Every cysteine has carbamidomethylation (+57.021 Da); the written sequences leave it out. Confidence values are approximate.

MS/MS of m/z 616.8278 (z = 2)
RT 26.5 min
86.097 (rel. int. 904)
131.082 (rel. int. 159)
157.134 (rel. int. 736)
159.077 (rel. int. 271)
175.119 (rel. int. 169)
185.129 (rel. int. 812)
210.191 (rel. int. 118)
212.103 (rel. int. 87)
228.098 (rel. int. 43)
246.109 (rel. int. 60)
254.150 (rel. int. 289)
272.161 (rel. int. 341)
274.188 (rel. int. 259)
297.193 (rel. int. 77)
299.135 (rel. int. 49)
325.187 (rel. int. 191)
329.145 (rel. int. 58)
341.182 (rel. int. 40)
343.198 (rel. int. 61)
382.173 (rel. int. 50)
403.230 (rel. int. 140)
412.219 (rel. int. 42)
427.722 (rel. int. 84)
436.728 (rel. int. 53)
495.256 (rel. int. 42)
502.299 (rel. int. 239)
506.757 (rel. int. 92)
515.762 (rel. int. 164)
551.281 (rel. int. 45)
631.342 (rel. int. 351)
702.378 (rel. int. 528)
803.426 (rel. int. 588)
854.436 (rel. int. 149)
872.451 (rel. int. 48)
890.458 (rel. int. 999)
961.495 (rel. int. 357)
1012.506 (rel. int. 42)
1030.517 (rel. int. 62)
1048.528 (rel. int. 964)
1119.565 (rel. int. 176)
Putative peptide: LASASTAEVEVR (confident, 99%)
Modified residues: none
Chemical formula: C51H89N15O20
Precursor error: +0.2 ppm
Matched intensity: 91%
Bond coverage: 11 of 11
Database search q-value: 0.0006
Measured neutral mass: 1231.641 Da
Specificity: one end was not made by the enzyme
Ion assignments:
86.097 (rel. int. 904) immonium L/I
131.082 (rel. int. 159) internal AS-CO
157.134 (rel. int. 736) a2
159.077 (rel. int. 271) internal AS
175.119 (rel. int. 169) y1
185.129 (rel. int. 812) b2
210.191 (rel. int. 118) ?
212.103 (rel. int. 87) ?
228.098 (rel. int. 43) internal SAS-H2O
246.109 (rel. int. 60) internal SAS
254.150 (rel. int. 289) b3-H2O
272.161 (rel. int. 341) b3
274.188 (rel. int. 259) y2
297.193 (rel. int. 77) ?
299.135 (rel. int. 49) ?
325.187 (rel. int. 191) b4-H2O
329.145 (rel. int. 58) ?
341.182 (rel. int. 40) ?
343.198 (rel. int. 61) b4
382.173 (rel. int. 50) ?
403.230 (rel. int. 140) y3
412.219 (rel. int. 42) b5-H2O
427.722 (rel. int. 84) ?
436.728 (rel. int. 53) y8-H2O++
495.256 (rel. int. 42) ?
502.299 (rel. int. 239) y4
506.757 (rel. int. 92) ?
515.762 (rel. int. 164) y10-H2O++
551.281 (rel. int. 45) y11-H2O++
631.342 (rel. int. 351) y5
702.378 (rel. int. 528) y6
803.426 (rel. int. 588) y7
854.436 (rel. int. 149) ?
872.451 (rel. int. 48) y8-H2O
890.458 (rel. int. 999) y8
961.495 (rel. int. 357) y9
1012.506 (rel. int. 42) ?
1030.517 (rel. int. 62) y10-H2O
1048.528 (rel. int. 964) y10
1119.565 (rel. int. 176) y11

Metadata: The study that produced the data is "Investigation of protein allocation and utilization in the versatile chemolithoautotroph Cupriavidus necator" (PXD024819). Origin (species): Cupriavidus necator H16. The sample: strain: H16 (DSM 428); genome: GCA_000009285.2; material: whole cells; setting: chemostat steady state; medium: minimal medium, ammonium limitation (fructose carbon source); dilution rate: 0.20 per hour. The sample was digested using trypsin. Acquisition details: instrument Q Exactive HF, fragmentation HCD.